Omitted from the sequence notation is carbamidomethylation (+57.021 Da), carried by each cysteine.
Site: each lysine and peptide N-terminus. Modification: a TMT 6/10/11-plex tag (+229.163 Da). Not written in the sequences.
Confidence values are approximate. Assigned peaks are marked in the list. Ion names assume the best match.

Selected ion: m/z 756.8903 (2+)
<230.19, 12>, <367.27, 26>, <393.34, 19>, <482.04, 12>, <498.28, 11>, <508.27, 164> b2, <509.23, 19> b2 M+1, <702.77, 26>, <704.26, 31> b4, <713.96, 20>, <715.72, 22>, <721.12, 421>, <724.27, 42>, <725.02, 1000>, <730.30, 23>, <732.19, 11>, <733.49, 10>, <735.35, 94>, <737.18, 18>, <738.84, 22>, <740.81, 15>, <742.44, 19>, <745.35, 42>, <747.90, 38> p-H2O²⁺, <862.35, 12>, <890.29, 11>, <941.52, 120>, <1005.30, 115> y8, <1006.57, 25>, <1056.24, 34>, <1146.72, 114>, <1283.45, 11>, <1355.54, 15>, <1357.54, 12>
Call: YDPVWM(+15.99)TVTR (probable, 90%)
Modified residues: oxidation on M6
Molecular formula: C66[13C]4H106N15[15N]O19S
Mass error: +1.0 ppm
Species: Homo sapiens
Measured neutral mass: 1511.766 Da
Stretches of unproven order: Y1-D2, P3-V4, W5-R10

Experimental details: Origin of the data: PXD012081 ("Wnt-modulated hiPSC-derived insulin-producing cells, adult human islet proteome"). The biological material was derived from Homo sapiens. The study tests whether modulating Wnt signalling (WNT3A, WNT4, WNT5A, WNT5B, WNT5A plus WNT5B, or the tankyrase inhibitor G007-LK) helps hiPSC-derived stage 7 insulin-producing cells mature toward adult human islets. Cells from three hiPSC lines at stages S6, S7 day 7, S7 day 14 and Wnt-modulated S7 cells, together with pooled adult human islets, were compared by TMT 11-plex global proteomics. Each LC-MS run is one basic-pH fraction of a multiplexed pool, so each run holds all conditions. Cleaved with trypsin. Instrument: Orbitrap Fusion; fragmentation: CID. Fragment m/z values are accurate only to about 0.5.